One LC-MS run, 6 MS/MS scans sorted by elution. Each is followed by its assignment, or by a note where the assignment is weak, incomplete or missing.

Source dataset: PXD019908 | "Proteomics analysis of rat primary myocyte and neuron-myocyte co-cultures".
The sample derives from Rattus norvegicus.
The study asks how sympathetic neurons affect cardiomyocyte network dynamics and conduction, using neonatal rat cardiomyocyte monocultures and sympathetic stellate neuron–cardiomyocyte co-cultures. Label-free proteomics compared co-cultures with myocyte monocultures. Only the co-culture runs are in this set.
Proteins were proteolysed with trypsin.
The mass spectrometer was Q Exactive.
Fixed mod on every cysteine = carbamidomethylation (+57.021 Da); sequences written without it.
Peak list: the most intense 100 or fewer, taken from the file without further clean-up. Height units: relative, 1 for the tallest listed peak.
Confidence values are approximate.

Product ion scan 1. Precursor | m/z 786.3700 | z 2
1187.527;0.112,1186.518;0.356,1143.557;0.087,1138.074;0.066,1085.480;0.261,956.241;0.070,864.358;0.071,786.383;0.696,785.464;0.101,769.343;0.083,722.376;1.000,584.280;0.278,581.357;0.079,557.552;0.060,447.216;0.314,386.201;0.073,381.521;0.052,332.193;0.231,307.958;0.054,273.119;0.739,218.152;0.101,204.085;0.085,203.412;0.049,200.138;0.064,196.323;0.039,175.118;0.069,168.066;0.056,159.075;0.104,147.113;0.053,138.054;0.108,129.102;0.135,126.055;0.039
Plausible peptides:
1. TGNLTEEDKHN[+0.9840]NAK (confidence 95%)
2. TGNLTEEDKHNN[+0.9840]AK (confidence 5%)
The peaks do not settle the modification site.
Modified residues: deamidation on N11
Precursor mass error: +2.0 ppm
Organism: Rattus norvegicus
Peak labels under the best match: 129.10 y1-H2O, 147.11 y1, 159.08 b2, 200.14 y2-H2O, 218.15 y2, 273.12 b3, 332.19 y3, 386.20 b4, 447.22 y4, 584.28 y5, 1085.48 y9, 1186.52 y10, 1187.53 y10 iso1

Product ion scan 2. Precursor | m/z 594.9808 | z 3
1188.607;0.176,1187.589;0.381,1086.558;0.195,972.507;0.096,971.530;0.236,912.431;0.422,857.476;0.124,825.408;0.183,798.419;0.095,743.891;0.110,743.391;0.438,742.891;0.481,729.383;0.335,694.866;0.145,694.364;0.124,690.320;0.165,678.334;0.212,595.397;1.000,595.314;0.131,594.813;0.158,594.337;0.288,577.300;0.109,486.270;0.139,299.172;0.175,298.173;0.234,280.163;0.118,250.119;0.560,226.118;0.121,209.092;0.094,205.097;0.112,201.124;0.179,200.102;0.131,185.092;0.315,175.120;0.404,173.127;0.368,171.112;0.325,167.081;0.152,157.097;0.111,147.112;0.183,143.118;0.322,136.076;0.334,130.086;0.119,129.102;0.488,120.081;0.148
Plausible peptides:
1. VAQPSITDNKD[-18.0106]GTVTVR (confidence 75%)
2. VAQPSITDNKDGTVT[-18.0106]VR (confidence 5%)
3. VAQPSITDNKDGT[-18.0106]VTVR (confidence 5%)
The peaks do not settle the modification site.
Organism: Rattus norvegicus
Peak labels under the best match: 143.12 a2, 171.11 b2, 175.12 y1, 299.17 b3, 486.27 y9^2, 694.36 y13^2, 694.87 y13^2 iso1, 729.38 y7, 742.89 y14^2, 743.39 y14^2 iso1, 743.89 y14^2 iso2, 857.48 y8, 971.53 y9, 1086.56 y10, 1187.59 y11

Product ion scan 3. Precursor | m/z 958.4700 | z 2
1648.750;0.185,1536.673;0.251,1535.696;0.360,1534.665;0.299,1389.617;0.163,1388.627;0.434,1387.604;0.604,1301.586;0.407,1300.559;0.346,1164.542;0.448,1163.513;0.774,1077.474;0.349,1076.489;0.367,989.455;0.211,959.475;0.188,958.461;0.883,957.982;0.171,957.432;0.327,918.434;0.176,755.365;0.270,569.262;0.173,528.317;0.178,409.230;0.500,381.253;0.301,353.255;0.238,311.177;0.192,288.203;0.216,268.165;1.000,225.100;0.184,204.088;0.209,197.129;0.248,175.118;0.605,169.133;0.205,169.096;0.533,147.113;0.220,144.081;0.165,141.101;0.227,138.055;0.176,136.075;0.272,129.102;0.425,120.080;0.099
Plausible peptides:
1. APVIFSHSSAYSVCPHR selected as M+1 (confidence 99%)
Modified residues: only the fixed ones
Organism: Rattus norvegicus
Peak labels: 120.08 Imm-F, 136.08 Imm-Y, 141.10 a2, 169.10 b2, 169.13 int(PV-CO), 175.12 y1, 197.13 int(PV), 225.10 int(SH), 268.17 b3, 353.26 a4, 381.25 b4, 409.23 y3, 528.32 b5, 569.26 y4, 755.37 y6, 918.43 y7, 989.46 y8, 1076.49 y9, 1163.51 y10, 1300.56 y11, 1387.60 y12, 1534.67 y13

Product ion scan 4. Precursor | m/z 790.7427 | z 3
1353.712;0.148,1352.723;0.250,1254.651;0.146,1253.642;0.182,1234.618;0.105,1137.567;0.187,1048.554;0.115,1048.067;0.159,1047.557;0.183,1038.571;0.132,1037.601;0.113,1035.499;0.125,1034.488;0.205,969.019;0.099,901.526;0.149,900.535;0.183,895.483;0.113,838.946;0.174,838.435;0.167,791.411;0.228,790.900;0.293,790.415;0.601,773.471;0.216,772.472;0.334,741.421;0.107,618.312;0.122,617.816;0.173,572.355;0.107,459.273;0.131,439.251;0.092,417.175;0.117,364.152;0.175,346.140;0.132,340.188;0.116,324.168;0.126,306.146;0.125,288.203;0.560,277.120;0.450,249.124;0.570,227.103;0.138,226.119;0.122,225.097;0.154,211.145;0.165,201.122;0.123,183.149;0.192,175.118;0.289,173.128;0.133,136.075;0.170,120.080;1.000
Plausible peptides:
1. FESAFLSHVVSQHQ[+0.9840]SLLGNIR (confidence 60%)
2. FESAFLSHVVSQ[+0.9840]HQSLLGNIR (confidence 30%)
The peaks do not settle the modification site.
Peak labels under the best match: 120.08 Imm-F, 173.13 int(LS-CO), 175.12 y1, 201.12 int(LS), 225.10 int(SH), 249.12 a2, 277.12 b2, 288.20 y2, 306.15 int(SAF), 324.17 int(SHV), 346.14 b3-H2O, 364.15 b3, 417.18 b4-H2O, 459.27 y4, 572.36 y5, 772.47 y7, 773.47 y7 iso1, 838.44 y15^2, 901.53 y8, 1038.57 y9, 1047.56 y19^2, 1048.07 y19^2 iso1, 1253.64 y11, 1254.65 y11 iso1, 1352.72 y12

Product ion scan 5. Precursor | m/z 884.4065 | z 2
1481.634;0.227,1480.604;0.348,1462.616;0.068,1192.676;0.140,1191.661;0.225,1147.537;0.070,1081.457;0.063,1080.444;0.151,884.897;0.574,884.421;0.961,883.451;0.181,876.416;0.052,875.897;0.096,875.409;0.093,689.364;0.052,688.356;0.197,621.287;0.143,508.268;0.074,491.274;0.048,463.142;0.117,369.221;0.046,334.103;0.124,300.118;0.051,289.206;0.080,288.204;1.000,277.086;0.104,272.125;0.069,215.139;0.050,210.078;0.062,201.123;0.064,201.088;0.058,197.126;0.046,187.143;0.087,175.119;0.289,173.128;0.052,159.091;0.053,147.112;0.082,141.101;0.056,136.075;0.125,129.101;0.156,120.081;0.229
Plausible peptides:
1. EAALVDMVNDGVEDLR + a sodium ion in place of a proton (+21.982 Da) (site open) (confidence 40%)
Peak labels: 175.12 y1, 201.09 b2, 272.13 b3, 288.20 y2, 289.21 y2 iso1, 621.29 b6, 688.36 y6, 689.36 y6 iso1, 875.41 precursor-H2O^2, 875.90 precursor-NH3^2, 1080.44 b10, 1081.46 b10 iso1, 1147.54 y10, 1462.62 b14-H2O, 1480.60 b14

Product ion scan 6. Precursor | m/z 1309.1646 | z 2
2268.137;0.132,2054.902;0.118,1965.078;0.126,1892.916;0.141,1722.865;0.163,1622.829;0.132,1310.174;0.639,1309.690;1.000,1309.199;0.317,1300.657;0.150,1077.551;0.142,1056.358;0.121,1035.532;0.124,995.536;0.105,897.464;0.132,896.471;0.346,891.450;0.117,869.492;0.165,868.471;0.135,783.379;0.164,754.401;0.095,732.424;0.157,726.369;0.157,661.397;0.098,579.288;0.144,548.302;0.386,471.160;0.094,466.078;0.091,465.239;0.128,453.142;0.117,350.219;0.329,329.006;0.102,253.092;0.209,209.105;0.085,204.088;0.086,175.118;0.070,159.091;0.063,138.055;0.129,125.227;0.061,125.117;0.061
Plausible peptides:
1. VIHDNFGIVEGLMTTVHAITATQK with a sodium ion in place of a proton (+21.982 Da) (unlocalised) (confidence 40%)
Peak labels: 209.11 int(HA), 253.09 int(HD), 350.22 b3, 465.24 b4, 548.30 y5, 579.29 b5, 661.40 y6, 726.37 b6, 732.42 y7, 783.38 b7, 868.47 a8, 869.49 y8, 896.47 b8, 995.54 b9, 1035.53 b19^2, 1077.55 b20-NH3^2, 1300.66 precursor-NH3^2, 1622.83 y15, 2268.14 y21